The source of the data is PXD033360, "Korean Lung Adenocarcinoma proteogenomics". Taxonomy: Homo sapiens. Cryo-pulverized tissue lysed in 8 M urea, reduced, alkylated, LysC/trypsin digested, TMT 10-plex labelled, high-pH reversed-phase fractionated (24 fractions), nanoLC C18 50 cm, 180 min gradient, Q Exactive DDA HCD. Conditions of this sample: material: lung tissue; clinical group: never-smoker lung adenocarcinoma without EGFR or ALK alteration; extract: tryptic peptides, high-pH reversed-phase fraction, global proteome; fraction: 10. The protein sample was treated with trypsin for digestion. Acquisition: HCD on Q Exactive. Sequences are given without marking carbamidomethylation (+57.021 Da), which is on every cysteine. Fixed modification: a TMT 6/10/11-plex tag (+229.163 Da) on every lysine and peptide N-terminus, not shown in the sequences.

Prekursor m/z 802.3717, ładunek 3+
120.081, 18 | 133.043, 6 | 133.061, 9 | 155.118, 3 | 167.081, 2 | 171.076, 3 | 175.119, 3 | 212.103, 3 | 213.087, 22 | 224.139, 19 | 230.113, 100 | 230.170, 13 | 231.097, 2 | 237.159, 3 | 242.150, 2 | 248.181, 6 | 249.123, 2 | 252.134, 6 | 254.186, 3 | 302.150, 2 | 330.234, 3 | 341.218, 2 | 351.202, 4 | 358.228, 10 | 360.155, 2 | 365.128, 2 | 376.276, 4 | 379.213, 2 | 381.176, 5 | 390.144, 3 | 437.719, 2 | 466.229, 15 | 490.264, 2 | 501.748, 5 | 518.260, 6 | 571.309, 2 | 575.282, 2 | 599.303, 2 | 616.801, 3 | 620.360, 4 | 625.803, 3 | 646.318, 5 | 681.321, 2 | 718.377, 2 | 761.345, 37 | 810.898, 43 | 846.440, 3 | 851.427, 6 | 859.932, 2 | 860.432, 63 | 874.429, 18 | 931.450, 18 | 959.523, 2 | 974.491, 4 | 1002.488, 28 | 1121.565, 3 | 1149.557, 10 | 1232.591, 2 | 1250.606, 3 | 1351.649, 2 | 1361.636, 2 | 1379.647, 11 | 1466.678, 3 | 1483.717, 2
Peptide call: QCQDLGAFTESM(ox)VVFGCPN
Estimated probability: 0.90
Could also be: none in contention
Modified residues: oxidation on M12 | Formula: C99[13C]4H158N25[15N]O34S3 | Theoretical neutral mass: 2404.0700 Da | Bond coverage: 14 of 18 | Protein: Complement C3 (C3, P01024) | Species: Homo sapiens | Precursor neutral mass: 2404.093 Da
Peak labels: 120.081 [F immonium], 133.043 [C(cam) immonium], 133.061 [y_1], 212.103 [y_2-18], 213.087 [y_2-17], 230.113 [y_2], 230.170 [cleaved tag], 231.097 [internal TE], 242.150 [internal LGA], 249.123 [internal FT], 330.234 [a_1], 358.228 [b_1], 365.128 [internal FGC], 390.144 [y_3], 490.264 [a_2], 518.260 [b_2], 646.318 [b_3], 761.345 [b_4], 846.440 [a_5], 874.429 [b_5], 931.450 [b_6], 974.491 [a_7], 1002.488 [b_7], 1121.565 [a_8], 1149.557 [b_8], 1232.591 [b_9-18], 1250.606 [b_9], 1351.649 [a_10], 1361.636 [b_10-18], 1379.647 [b_10], 1466.678 [b_11]